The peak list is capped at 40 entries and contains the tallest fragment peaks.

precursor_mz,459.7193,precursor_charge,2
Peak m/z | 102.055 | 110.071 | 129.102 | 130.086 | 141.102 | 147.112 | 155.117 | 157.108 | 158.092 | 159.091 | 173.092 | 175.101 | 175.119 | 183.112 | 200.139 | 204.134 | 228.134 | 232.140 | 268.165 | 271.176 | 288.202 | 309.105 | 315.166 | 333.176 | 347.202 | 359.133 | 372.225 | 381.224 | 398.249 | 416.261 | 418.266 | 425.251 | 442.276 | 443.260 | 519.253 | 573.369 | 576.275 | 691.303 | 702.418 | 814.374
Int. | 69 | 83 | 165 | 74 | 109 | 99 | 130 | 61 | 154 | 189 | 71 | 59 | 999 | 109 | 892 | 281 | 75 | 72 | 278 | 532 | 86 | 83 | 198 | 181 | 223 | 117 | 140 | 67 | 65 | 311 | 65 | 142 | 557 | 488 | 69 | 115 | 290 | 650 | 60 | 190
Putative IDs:
1) NIDGWEGK | 0.99
Formula: C40H59N11O14; Theoretical neutral mass: 917.4243 Da; Mass error: -0.3 ppm; Share of listed intensity explained: 39%; Cleavages seen: 6 of 7; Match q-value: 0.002; Order taken from the database: N1-I2
Peak annotations:
| m/z | ion |
|---|---|
| 147.112 | y1+ |
| 204.134 | y2+ |
| 333.176 | y3+ |
| 519.253 | y4+ |
| 576.275 | y5+ |
| 691.303 | y6+ |
| 228.134 | b2+ |
| 129.102 | y1-H2O+ |
| 130.086 | y1-NH3+ |
| 200.139 | a2+ |
| 315.166 | a3+ |
| 359.133 | int. DGW |
| 102.055 | immonium E |
| 159.091 | immonium W |

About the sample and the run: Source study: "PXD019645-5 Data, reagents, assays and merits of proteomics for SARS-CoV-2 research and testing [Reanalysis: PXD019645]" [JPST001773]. The proteins underwent trypsin digestion. Acquisition instrument: Orbitrap Fusion Lumos.